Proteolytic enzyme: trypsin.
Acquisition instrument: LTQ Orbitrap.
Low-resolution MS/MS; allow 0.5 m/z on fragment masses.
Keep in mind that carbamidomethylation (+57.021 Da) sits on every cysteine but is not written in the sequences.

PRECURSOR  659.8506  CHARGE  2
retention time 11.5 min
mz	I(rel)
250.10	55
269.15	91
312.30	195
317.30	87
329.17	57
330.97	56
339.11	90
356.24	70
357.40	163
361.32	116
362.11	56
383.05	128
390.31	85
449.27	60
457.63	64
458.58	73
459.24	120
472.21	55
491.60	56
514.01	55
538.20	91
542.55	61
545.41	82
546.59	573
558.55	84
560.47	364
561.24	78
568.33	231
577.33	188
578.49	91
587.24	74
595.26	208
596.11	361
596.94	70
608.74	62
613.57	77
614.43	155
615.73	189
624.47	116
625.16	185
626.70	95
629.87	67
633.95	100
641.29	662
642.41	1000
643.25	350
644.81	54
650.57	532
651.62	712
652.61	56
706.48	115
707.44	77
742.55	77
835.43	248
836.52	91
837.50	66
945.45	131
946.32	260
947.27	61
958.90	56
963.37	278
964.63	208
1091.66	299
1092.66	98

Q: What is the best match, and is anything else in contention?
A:
  KVKQEESESVR [99%]

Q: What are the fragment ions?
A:
- y3, 361.32
- y5, 577.33
- y6, 706.48
- y7, 835.43
- y8, 963.37
- y9, 1091.66
- y9 2+, 546.59
- y10 2+, 596.11
- b3, 356.24
- b5, 613.57
- b6, 742.55
- y4-H2O, 472.21
- y8-H2O, 945.45
- b3-NH3, 339.11
- b5-H2O, 595.26
- p-H2O 2+, 650.57
- y5 M+1, 578.49
- y7 M+1, 836.52
- y9 M+1, 1092.66